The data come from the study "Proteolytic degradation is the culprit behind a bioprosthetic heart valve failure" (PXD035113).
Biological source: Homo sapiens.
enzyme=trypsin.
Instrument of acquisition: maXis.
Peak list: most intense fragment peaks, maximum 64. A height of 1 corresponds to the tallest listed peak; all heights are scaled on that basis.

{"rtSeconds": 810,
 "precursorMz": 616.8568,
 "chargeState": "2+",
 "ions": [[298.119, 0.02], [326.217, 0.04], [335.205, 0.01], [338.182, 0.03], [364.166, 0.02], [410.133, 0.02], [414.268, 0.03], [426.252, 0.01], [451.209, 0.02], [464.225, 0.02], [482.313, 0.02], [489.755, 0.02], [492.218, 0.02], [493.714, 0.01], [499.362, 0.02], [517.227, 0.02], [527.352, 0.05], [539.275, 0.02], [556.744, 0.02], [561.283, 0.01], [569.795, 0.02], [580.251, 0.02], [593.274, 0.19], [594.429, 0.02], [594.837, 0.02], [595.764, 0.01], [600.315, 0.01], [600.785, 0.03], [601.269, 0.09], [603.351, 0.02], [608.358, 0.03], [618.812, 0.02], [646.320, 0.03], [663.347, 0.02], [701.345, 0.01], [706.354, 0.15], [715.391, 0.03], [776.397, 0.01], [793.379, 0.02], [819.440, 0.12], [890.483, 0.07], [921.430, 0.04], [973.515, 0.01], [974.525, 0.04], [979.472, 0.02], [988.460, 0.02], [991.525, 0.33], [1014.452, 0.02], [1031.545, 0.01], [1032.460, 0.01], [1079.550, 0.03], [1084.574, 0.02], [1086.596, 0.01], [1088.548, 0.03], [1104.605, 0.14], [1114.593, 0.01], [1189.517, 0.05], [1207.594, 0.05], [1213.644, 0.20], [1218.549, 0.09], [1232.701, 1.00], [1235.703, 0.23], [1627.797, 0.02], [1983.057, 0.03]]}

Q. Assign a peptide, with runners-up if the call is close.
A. KITAIITQGC(cam)K (0.99)

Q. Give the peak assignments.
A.
y3: 364.17
b4: 414.27
y4: 492.22
a5: 499.36
b5: 527.35
y5: 593.27
y6: 706.35
y7: 819.44
y8: 890.48
y9-H2O: 973.52
y9: 991.53
b10: 1086.60
y10: 1104.61
p: 1232.70